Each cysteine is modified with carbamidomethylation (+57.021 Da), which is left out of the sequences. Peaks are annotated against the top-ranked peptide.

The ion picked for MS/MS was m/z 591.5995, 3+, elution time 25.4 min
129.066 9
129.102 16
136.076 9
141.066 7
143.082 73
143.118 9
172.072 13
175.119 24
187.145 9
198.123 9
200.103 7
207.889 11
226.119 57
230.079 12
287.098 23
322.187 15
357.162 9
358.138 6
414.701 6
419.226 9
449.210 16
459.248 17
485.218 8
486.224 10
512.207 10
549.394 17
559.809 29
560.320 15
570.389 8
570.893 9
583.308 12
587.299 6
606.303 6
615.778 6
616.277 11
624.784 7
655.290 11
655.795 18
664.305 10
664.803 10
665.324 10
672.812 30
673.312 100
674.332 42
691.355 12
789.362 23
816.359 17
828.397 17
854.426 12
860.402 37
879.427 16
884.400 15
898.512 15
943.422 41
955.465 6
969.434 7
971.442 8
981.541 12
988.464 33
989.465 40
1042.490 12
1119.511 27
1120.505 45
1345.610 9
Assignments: 175.119: y1 +R; 322.187: y2 +F; 459.248: y3 +H; 587.299: y4 +Q; 674.332: y5 +S; 789.362: y6 +D; 860.402: y7 +A; 988.464: y8 +Q; 1119.511: y9 +M; 672.812: y11^2 +PQ; 143.082: b2 +AA; 200.103: b3 +G; 971.442: y8-NH3; 486.224: y8-NH3^2; 615.778: y10-NH3^2; 664.305: y11-NH3^2; 172.072: internal GGG; 230.079: internal GGD; 287.098: internal GGGD; 357.162: internal PQM; 485.218: internal PQMQ; 664.803: y11-NH3^2 isotope; 989.465: y8 isotope
Suggested sequence: AAGGGDPQMQADSQHFR
Assignment confidence: high
Modifications: none
Calculated monoisotopic mass: 1771.7696 Da
Bond coverage: 12 of 16
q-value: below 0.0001
Observed mass: 1771.777 Da
Residues the ladder does not order: G4-D6, P7-Q8

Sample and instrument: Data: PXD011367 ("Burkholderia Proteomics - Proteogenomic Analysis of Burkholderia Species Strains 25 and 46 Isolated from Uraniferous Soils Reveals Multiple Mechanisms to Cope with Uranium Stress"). Organism(s): Burkholderia sp. H5.7(2011). The enzyme used for digestion was trypsin. What were the spectra measured on? Q Exactive.